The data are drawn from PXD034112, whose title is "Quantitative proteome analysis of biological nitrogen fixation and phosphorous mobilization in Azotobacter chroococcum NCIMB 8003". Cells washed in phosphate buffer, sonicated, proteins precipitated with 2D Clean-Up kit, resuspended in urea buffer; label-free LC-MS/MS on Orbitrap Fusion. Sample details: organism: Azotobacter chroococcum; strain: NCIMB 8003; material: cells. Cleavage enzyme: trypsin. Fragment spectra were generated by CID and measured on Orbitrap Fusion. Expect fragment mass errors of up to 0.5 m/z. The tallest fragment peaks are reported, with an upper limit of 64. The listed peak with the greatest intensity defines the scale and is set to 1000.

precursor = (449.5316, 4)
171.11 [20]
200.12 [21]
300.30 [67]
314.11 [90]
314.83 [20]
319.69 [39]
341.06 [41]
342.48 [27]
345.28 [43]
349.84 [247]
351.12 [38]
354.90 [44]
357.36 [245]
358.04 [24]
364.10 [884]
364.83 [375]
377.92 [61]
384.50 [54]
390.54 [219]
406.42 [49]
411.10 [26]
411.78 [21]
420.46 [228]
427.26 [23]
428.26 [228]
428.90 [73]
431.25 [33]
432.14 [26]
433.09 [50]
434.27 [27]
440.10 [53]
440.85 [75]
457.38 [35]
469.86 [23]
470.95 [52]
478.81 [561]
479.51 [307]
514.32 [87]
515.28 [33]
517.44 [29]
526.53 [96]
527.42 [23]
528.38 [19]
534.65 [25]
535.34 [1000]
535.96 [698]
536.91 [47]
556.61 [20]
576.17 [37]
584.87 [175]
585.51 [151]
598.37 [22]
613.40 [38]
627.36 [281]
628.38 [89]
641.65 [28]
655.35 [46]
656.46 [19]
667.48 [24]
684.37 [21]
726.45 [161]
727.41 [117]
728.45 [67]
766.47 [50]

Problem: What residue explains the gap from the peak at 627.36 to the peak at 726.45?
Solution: It works out to 99.09, which fits valine (V) (residue mass 99.07).

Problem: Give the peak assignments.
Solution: 300.30 is a3+ | 357.36 is y10+++ | 364.10 is b7++ | 390.54 is y11+++ | 420.46 is b8++ | 428.26 is y8++ or y12+++ | 457.38 is y4+ | 478.81 is y9++ | 514.32 is b5+ | 515.28 is b5+ isotope | 526.53 is y10-H2O++ | 535.34 is y10++ | 584.87 is y11++ | 613.40 is b12++ | 627.36 is b6+ | 628.38 is b6+ isotope | 726.45 is b7+

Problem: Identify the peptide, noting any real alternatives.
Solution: AKQADIVITTALIPGRK
How sure: confident
Not ruled out: none

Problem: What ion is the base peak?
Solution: m/z 535.34 is labelled y10++, which refers to the last 10 residues (ITTALIPGRK), charge 2+.

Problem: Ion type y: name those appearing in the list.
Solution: y4, y9, y10 and y11.